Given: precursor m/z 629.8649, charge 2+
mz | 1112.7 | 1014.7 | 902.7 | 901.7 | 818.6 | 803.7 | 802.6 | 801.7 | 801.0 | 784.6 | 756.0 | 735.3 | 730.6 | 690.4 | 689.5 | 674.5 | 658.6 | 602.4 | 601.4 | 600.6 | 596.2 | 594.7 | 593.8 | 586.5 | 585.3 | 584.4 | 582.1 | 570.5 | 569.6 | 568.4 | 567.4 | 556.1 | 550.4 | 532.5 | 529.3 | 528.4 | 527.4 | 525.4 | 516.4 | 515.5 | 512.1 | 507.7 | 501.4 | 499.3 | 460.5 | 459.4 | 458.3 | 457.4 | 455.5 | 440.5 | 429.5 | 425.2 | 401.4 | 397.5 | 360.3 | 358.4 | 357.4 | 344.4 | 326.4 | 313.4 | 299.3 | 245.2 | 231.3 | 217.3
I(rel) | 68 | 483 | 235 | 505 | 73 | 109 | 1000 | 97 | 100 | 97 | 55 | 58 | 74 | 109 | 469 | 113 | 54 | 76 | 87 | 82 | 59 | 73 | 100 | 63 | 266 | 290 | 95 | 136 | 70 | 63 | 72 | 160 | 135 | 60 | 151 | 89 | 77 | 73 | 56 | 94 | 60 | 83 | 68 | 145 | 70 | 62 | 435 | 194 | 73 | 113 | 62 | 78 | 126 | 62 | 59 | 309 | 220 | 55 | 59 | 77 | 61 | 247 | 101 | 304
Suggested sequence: MLLVIC(cam)ATPIK - 0.99
Chemical formula: C57H103N13O14S2; Calculated mass: 1257.7189 Da; Precursor mass error: -2.9 ppm; Matched intensity: 55%; Bond coverage: 8 of 10; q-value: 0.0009; Protein: Period circadian protein (per, P07663); Protein positions: 364-374; Organism: Drosophila melanogaster; Order taken from the database: M1-L2, P9-I10
Identified fragments:
mz,ion
217.3,a2+
245.2,b2+
357.4,y3+
358.4,b3+
457.4,b4+
458.3,y4+
459.4,y4+ isotope
529.3,y5+
570.5,b5+
689.5,y6+
690.4,y6+ isotope
730.6,b6+
784.6,y7-H2O+
801.7,b7+
802.6,y7+
803.7,y7+ isotope
901.7,y8+
1014.7,y9+
1112.7,b10+

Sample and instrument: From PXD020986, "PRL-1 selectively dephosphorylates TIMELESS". The material is from Drosophila melanogaster. S2 cells transfected with kinases, tagged TIM/PER and PRL-1 or PRL-1 dsRNA; copper induction, MG132 and cycloheximide; immunoprecipitation, SDS-PAGE band excision, in-gel digestion; LTQ Orbitrap Elite phosphosite identification (Proteome Discoverer msf results). Conditions of this sample: strain: S2; material: cells, immunoprecipitated gel band. The peptides come from proteins digested with trypsin. Fragmentation: CID; instrument: LTQ Orbitrap Elite. MS2 resolution: low (0.5 m/z tolerance).